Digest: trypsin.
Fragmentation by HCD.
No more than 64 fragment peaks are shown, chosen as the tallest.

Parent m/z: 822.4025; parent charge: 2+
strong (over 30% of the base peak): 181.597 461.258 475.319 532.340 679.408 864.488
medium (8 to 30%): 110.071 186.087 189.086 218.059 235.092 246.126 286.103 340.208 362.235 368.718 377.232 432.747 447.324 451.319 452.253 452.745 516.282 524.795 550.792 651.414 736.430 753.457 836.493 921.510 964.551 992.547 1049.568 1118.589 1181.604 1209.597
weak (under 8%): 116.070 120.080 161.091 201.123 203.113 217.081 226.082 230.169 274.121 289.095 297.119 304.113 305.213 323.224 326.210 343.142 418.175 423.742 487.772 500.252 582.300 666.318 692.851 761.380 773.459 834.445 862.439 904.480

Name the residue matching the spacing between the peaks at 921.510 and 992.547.
The step is 71.037; alanine (A) has residue mass 71.037 and matches it.

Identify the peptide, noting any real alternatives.
(tmtpro)-GIGFGQGAGC(cam)LSTD
P(correct): 99%
Other possibilities: -

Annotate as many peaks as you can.
m/z 120.080: imm F
m/z 161.091: int. ST-CO
m/z 186.087: int. GQ
m/z 189.086: int. ST
m/z 201.123: int. LS
m/z 217.081: y2-H2O
m/z 218.059: int. GC(cam)
m/z 235.092: y2
m/z 246.126: int. C(cam)L-CO
m/z 274.121: int. C(cam)L
m/z 289.095: int. AGC(cam)
m/z 304.113: y3-H2O
m/z 305.213: cleaved tag
m/z 362.235: b1
m/z 418.175: int. GC(cam)LS
m/z 447.324: a2
m/z 475.319: b2
m/z 532.340: b3
m/z 651.414: a4
m/z 679.408: b4
m/z 736.430: b5
m/z 836.493: a6
m/z 864.488: b6
m/z 904.480: b7-NH3
m/z 921.510: b7
m/z 964.551: a8
m/z 992.547: b8
m/z 1049.568: b9
m/z 1181.604: a10
m/z 1209.597: b10

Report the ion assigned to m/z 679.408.
m/z 679.408 is b4: the first 4 residues (GIGF), charge 1+.